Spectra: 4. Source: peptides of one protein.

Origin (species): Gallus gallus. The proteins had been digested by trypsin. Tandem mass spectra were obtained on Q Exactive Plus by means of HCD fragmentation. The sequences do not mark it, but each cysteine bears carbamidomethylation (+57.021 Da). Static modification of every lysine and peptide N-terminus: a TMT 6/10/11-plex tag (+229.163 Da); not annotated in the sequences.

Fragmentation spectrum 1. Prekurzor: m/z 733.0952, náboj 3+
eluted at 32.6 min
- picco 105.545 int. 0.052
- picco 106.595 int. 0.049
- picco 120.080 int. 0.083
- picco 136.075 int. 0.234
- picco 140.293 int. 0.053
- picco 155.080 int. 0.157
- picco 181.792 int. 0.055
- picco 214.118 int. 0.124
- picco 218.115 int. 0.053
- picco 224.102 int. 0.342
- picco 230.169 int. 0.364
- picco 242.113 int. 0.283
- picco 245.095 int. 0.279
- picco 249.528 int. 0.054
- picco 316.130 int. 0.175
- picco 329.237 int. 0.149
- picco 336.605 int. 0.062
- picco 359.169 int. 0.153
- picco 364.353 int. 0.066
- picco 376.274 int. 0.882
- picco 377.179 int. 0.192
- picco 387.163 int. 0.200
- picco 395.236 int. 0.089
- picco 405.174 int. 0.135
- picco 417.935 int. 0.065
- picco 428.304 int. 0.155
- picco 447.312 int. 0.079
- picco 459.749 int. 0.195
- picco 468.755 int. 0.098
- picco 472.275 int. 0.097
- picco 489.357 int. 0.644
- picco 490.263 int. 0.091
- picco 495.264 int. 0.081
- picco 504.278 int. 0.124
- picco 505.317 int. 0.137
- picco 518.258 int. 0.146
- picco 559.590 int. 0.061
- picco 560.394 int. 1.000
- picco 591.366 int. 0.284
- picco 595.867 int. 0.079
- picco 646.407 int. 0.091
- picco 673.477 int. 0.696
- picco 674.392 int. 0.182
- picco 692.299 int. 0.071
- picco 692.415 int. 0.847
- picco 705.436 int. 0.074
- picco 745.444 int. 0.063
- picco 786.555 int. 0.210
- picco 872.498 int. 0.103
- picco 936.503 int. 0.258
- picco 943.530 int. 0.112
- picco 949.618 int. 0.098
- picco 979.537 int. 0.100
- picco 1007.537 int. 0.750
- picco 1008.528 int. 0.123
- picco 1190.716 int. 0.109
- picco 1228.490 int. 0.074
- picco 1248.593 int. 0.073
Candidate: VVYTPM[+15.9949]APGSYLIAIK
Certainty: 99%
Close rivals: none
Labelled peaks: y1 at 376.274; y2 at 489.357; y3 at 560.394; y4 at 673.477; y5 at 786.555; y6 at 949.618; y9++ at 595.867; b1 at 329.237; b2 at 428.304; b3 at 591.366; b4 at 692.415; b6 at 936.503; b7 at 1007.537; b6-CH4SO at 872.498; a7 at 979.537; int PG at 155.080; int PGS-H2O at 224.102; int PGS at 242.113; int PM[+15.9949] at 245.095; int PM[+15.9949]A at 316.130; int PGSY at 405.174; int PGSYL at 518.258; imm Y at 136.075; tag ion at 230.169

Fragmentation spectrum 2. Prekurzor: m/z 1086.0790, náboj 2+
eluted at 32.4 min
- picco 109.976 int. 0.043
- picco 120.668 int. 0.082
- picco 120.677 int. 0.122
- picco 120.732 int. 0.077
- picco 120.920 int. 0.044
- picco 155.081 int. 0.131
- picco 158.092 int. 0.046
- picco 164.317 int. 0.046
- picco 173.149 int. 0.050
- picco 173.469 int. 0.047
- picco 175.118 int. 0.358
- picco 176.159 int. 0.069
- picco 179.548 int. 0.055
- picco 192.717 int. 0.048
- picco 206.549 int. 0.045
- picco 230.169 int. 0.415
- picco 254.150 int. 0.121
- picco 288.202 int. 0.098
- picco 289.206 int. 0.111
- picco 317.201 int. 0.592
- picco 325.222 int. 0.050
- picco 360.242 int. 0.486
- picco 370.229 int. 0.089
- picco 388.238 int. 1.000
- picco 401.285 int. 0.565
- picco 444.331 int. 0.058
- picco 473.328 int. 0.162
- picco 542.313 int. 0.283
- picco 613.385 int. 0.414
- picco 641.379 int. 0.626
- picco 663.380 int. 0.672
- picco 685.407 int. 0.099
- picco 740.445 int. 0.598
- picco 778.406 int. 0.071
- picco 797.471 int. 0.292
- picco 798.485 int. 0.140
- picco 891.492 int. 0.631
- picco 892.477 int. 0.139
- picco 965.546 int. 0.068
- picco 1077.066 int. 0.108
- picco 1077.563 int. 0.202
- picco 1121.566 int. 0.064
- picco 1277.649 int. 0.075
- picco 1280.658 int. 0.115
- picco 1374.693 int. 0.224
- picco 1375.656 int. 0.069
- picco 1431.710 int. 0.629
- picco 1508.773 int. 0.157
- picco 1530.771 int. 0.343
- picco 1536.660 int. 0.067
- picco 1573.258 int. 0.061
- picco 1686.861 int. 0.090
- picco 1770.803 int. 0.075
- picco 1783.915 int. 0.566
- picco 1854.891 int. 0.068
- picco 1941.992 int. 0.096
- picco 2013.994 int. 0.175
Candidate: SAPGVVGPAEADLDFDILR
Certainty: 99%
Close rivals: none
Labelled peaks: y1 at 175.118; y2 at 288.202; y3 at 401.285; y5 at 663.380; y6 at 778.406; y7 at 891.492; y9 at 1077.563; y12 at 1374.693; y13 at 1431.710; y14 at 1530.771; y16 at 1686.861; y17 at 1783.915; b1 at 317.201; b2 at 388.238; b4 at 542.313; b5 at 641.379; b6 at 740.445; b7 at 797.471; b9 at 965.546; b12 at 1280.658; b14 at 1508.773; y1-NH3 at 158.092; b2-H2O at 370.229; a1 at 289.206; a2 at 360.242; a5 at 613.385; p-H2O++ at 1077.066; int PG at 155.081; int PGV at 254.150; tag ion at 230.169

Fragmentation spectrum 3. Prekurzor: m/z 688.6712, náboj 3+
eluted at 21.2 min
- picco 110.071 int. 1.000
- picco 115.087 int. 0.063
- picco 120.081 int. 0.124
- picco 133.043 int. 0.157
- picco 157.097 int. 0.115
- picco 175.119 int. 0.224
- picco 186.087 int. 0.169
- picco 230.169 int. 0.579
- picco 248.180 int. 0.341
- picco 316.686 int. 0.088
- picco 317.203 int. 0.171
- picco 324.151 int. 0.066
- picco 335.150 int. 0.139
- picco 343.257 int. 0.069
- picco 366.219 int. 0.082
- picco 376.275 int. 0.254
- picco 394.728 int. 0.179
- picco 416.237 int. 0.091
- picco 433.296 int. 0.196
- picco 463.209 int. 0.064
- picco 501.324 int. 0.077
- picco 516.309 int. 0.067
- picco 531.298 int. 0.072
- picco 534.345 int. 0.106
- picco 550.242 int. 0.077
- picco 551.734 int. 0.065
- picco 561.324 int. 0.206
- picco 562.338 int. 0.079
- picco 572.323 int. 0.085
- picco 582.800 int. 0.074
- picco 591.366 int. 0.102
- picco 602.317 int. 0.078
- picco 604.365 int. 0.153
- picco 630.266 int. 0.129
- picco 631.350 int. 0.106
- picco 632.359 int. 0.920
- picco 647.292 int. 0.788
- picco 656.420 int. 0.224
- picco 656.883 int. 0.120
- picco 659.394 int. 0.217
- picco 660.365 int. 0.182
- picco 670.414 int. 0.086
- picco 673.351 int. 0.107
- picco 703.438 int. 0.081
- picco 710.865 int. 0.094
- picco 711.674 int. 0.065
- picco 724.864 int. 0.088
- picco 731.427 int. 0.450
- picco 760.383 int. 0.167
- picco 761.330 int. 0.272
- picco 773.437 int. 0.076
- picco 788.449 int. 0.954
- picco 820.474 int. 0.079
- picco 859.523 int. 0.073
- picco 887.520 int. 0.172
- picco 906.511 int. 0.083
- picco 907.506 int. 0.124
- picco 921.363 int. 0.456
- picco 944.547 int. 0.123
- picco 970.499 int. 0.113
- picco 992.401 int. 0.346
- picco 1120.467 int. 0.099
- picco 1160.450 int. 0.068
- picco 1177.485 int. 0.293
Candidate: SPFAVGVGQACNPSQCR
Certainty: 99%
Close rivals: none
Labelled peaks: y1 at 175.119; y2 at 335.150; y3 at 463.209; y4 at 550.242; y5 at 647.292; y5++ at 324.151; y6 at 761.330; y7 at 921.363; y8 at 992.401; y9 at 1120.467; y10 at 1177.485; b1 at 317.203; b3 at 561.324; b4 at 632.359; b5 at 731.427; b6 at 788.449; b7 at 887.520; b8 at 944.547; y5-NH3 at 630.266; y9-H2O++ at 551.734; y10-NH3 at 1160.450; a4 at 604.365; a5 at 703.438; a7 at 859.523; int VG at 157.097; int GQ at 186.087; imm F at 120.081; imm C(cam) at 133.043; tag ion at 230.169

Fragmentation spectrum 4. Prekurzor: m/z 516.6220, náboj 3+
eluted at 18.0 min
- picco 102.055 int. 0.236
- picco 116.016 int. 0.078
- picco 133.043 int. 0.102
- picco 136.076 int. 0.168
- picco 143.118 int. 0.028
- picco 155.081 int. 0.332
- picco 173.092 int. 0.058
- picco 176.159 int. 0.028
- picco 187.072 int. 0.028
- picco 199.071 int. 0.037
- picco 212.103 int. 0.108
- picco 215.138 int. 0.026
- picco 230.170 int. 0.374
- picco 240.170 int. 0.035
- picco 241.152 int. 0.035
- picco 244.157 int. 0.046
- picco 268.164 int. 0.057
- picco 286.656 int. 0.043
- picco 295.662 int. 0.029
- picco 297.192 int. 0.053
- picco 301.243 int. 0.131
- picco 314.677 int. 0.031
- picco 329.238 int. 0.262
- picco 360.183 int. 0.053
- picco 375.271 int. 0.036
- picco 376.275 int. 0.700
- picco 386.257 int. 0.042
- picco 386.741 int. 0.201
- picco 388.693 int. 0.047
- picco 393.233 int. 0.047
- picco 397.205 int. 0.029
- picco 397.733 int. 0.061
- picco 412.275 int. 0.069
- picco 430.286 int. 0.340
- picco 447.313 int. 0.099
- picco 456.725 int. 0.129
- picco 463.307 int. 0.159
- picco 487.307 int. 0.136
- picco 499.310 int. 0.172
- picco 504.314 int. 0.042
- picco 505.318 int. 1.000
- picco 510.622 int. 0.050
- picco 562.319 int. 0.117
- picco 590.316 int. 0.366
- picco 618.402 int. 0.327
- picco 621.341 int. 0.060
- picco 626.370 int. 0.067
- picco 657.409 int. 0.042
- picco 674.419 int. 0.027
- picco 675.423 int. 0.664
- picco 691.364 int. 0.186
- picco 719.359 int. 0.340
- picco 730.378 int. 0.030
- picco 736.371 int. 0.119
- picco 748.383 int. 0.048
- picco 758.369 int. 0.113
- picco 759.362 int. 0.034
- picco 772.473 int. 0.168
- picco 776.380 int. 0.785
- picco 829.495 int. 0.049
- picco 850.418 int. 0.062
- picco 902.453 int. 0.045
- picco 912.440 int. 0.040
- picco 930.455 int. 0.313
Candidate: VTCEGPGLEK
Certainty: 99%
Close rivals: none
Labelled peaks: y1 at 376.275; y2 at 505.318; y3 at 618.402; y4 at 675.423; y5 at 772.473; y5++ at 386.741; y6 at 829.495; b1 at 329.238; b2 at 430.286; b3 at 590.316; b4 at 719.359; b5 at 776.380; b7 at 930.455; y2-H2O at 487.307; y2-H2O++ at 244.157; y4-H2O at 657.409; b2-H2O at 412.275; b5-H2O at 758.369; b7-H2O at 912.440; a1 at 301.243; a3 at 562.319; a4 at 691.364; a5 at 748.383; a7 at 902.453; p-H2O+++ at 510.622; int GP at 155.081; int EG at 187.072; int GPG at 212.103; int PGL at 268.164; int PGLE at 397.205; imm E at 102.055; imm C(cam) at 133.043; tag ion at 230.170

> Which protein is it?
Filamin (Q90WF1).